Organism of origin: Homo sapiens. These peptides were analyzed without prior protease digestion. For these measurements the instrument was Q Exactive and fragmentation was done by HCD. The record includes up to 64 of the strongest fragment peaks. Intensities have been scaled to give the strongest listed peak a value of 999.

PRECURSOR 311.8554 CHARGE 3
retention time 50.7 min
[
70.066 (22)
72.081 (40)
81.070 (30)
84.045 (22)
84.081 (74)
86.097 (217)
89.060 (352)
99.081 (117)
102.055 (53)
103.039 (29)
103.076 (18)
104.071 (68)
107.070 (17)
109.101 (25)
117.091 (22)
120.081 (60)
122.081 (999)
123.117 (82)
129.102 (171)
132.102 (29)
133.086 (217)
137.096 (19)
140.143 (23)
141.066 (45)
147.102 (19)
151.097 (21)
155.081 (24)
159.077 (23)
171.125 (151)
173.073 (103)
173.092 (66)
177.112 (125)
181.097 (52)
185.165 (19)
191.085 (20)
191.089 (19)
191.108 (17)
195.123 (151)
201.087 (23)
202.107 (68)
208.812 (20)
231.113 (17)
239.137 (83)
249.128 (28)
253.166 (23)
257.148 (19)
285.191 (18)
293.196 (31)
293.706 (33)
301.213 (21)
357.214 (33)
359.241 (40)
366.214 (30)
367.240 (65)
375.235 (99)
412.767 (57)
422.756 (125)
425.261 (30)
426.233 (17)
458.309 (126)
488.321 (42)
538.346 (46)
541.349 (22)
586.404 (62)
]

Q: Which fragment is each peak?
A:
132.102: y1
359.241: y3
458.309: y4
586.404: y5
293.706: y5²⁺
367.240: y6²⁺
201.087: b2
366.214: b6²⁺
285.191: y5-NH3²⁺
422.756: y7-H2O²⁺
173.092: a2
72.081: Imm-V
84.045: Imm-E-H2O
84.081: Imm-K-NH3
86.097: Imm-L/I
102.055: Imm-E
120.081: Imm-F

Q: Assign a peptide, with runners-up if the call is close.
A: AEFKVRAL (90%); alternatively EAFKVLRA (10%)